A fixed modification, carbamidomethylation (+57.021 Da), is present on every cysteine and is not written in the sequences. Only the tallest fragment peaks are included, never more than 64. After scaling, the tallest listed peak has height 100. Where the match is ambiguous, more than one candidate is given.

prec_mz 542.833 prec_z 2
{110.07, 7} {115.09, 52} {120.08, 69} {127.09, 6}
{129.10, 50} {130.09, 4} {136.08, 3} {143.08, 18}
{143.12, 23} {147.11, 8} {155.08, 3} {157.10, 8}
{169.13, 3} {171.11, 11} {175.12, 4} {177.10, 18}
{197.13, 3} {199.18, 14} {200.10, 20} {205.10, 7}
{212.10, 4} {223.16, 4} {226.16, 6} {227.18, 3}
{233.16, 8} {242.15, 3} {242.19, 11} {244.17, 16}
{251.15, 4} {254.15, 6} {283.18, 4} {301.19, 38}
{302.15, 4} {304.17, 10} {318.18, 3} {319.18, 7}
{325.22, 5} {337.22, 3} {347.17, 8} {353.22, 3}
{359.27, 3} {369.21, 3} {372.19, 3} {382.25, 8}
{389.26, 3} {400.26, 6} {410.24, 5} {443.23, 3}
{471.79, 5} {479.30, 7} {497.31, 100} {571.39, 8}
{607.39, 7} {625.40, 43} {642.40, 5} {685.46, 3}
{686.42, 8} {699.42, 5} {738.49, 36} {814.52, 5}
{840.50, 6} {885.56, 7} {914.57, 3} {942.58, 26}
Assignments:
147.11: y1
244.17: y2
301.19: y3
400.26: y4
497.31: y5
625.40: y6
738.49: y7
885.56: y8
942.58: y9
471.79: y9^2+
143.08: b1
200.10: b2
347.17: b3
129.10: y1-18
130.09: y1-17
226.16: y2-18
283.18: y3-18
382.25: y4-18
115.09: a1
319.18: a3
127.09: internal GP-28
155.08: internal GP
157.10: internal VG
169.13: internal PV-28
177.10: internal GF-28
197.13: internal PV
205.10: internal GF
242.19: internal LK
254.15: internal PVG
318.18: internal GFL
325.22: internal KPV
389.26: internal FLK
120.08: Imm-F
Peptide candidates:
#1 [Carbamyl]-VGFLKPVGPK (0.99)
Mods: carbamylation on the N-terminus | Molecular formula: C52H85N13O12 | Monoisotopic mass: 1083.6441 Da | Measured neutral mass: 1083.651 Da | Residues whose order the peaks leave open: none

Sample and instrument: Material from Homo sapiens was analysed. The sample: clinical group: histologically normal; time: adult; material: CD4+ T cells; extract: basic reversed-phase peptide fractionation; method: basic reversed-phase fractionation, LTQ Orbitrap Velos; fraction: 13. Proteolytic enzyme: trypsin. Acquired with HCD fragmentation.